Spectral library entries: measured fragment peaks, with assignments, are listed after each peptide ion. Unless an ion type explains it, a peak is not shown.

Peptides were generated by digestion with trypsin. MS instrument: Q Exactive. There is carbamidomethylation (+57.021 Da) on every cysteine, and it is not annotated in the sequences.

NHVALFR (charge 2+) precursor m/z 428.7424
<peaks>
110.072 | 8188 "imm(H)"
112.087 | 477 "imm(R-17)"
120.081 | 2043 "imm(F)"
157.134 | 2839 "internal AL-28"
158.093 | 1604 "y1-17"
171.113 | 412 "internal VA"
175.119 | 7593 "y1"
185.129 | 1505 "internal AL"
209.140 | 972 "internal HV-28"
224.114 | 1205 "a2"
235.083 | 10000 "b2-17"
237.134 | 432 "internal HV"
252.109 | 7080 "b2"
261.160 | 296 "internal LF"
284.196 | 372 "internal VAL"
305.161 | 2268 "y2-17"
322.188 | 742 "y2"
333.166 | 396 "b3-18"
334.149 | 801 "b3-17"
351.177 | 1024 "b3"
405.187 | 312 "b4-17"
435.269 | 925 "y3"
506.309 | 7412 "y4"
588.345 | 291 "y5-17"
605.378 | 6963 "y5"
</peaks>
Estimated probability: 99%

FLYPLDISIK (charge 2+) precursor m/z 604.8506
<peaks>
120.081 | 10000 "imm(F)"
129.102 | 834 "y1-18"
130.087 | 689 "y1-17"
136.076 | 7251 "imm(Y)"
147.113 | 1098 "y1"
173.129 | 121 "internal IS-28"
183.149 | 842 "internal PL-28"
201.124 | 293 "internal IS"
211.144 | 564 "internal PL"
233.165 | 9824 "a2"
260.197 | 417 "y2"
261.126 | 270 "internal YP"
261.160 | 4719 "b2"
326.171 | 2920 "internal PLD"
347.229 | 1276 "y3"
393.244 | 372 "y7(2+)"
439.255 | 943 "internal PLDI"
460.313 | 1229 "y4"
489.233 | 458 "internal YPLD"
526.289 | 917 "internal PLDIS"
575.343 | 1060 "y5"
639.369 | 132 "internal PLDISI"
688.429 | 823 "y6"
785.477 | 4648 "y7"
948.539 | 1930 "y8"
</peaks>
Estimated probability: 99%

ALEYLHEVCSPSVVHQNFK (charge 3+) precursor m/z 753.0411
<peaks>
110.072 | 3987 "imm(H)"
120.081 | 2113 "imm(F)"
129.103 | 3740 "y1-18"
130.087 | 1589 "y1-17"
133.043 | 1376 "imm(C(cam))"
136.076 | 2190 "imm(Y)"
147.113 | 2683 "y1"
157.134 | 10000 "a2"
185.092 | 1266 "internal SP"
185.129 | 6299 "b2"
251.150 | 994 "internal LH"
267.108 | 1949 "internal HE"
294.181 | 1148 "y2"
314.171 | 3162 "b3"
337.176 | 962 "y5(2+)"
366.177 | 980 "internal HEV"
408.225 | 1648 "y3"
477.236 | 995 "b4"
518.270 | 1187 "y4-18"
519.257 | 1826 "y4-17"
536.284 | 2109 "y4"
543.259 | 1317 "internal EYLH"
673.342 | 6128 "y5"
727.381 | 1401 "b6"
772.410 | 3245 "y6"
856.420 | 2090 "b7"
871.481 | 1320 "y7"
955.488 | 2264 "b8"
958.514 | 1781 "y8"
1055.566 | 3159 "y9"
1142.600 | 1116 "y10"
1202.558 | 966 "b10"
1302.620 | 1049 "y11"
</peaks>
Estimated probability: 99%

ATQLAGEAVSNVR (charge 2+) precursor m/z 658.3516
<peaks>
129.066 | 995 "internal AG"
145.097 | 776 "a2"
155.082 | 3010 "b2-18"
157.133 | 443 "internal LA-28"
158.092 | 451 "y1-17"
171.113 | 509 "internal AV"
173.092 | 969 "b2"
175.119 | 2793 "y1"
185.129 | 831 "internal LA"
212.103 | 1140 "internal TQ-18"
214.155 | 1260 "internal QL-28"
230.114 | 1453 "internal TQ"
240.098 | 651 "internal AGE-18"
242.150 | 1589 "internal QL"
258.108 | 699 "internal AGE"
274.187 | 483 "y2"
283.140 | 5098 "b3-18"
301.151 | 3823 "b3"
313.187 | 775 "internal QLA"
343.198 | 525 "internal TQL"
371.194 | 442 "internal LAGE"
388.232 | 502 "y3"
414.235 | 1578 "b4"
475.263 | 2361 "y4"
485.273 | 512 "b5"
574.333 | 1749 "y5"
645.368 | 3857 "y6"
774.414 | 1539 "y7"
814.414 | 454 "y8-17"
831.433 | 10000 "y8"
902.470 | 9033 "y9"
1015.555 | 4080 "y10"
1143.610 | 538 "y11"
</peaks>
Estimated probability: 99%